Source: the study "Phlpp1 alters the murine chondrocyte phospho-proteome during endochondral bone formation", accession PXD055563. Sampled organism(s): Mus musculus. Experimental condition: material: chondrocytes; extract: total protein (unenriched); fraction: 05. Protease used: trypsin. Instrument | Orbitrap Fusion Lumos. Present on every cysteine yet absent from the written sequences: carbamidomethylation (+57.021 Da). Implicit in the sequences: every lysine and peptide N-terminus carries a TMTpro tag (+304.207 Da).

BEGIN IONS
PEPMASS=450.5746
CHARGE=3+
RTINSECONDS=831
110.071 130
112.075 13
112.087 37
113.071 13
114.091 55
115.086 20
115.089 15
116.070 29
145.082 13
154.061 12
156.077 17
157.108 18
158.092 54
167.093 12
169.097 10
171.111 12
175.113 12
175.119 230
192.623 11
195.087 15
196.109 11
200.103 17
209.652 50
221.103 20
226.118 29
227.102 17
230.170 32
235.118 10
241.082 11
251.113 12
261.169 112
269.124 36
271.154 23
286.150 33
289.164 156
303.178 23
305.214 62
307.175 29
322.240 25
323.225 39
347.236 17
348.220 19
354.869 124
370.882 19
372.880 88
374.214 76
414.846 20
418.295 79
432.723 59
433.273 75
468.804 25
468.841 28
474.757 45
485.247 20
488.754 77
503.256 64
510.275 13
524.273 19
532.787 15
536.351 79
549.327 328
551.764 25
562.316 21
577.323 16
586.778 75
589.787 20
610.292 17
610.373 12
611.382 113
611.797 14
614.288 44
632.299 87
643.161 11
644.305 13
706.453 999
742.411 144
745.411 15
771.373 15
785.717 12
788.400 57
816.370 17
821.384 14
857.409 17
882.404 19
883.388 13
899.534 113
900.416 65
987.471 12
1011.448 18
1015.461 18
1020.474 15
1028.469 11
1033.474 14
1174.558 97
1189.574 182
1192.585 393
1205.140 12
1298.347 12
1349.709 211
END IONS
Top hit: QEREEAQR (high, 99%)
Modified residues: only the fixed ones
Chemical formula: C48[13C]7H93N17[15N]2O20
Theoretical neutral mass: 1348.7020 Da
Error: -0.0 ppm
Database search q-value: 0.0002
From protein: Thyroid transcription factor 1-associated protein 26 (Ccdc59, Q8R2N0)
Location: 194-201
Taxon: Mus musculus
Order not fixed by the main ion series: none
Peak annotations: 112.09 immonium R-NH3; 157.11 y_1-H2O; 158.09 y_1-NH3; 175.12 y_1; 286.15 y_2-NH3; 303.18 y_2; 305.21 tag ion; 374.21 y_3; 433.27 b_1; 485.25 y_4-H2O; 488.75 b_5²⁺; 503.26 y_4; 524.27 b_6²⁺; 562.32 b_2; 614.29 y_5-H2O; 632.30 y_5; 771.37 y_6-NH3; 788.40 y_6; 900.42 y_7-NH3; 1349.71 parent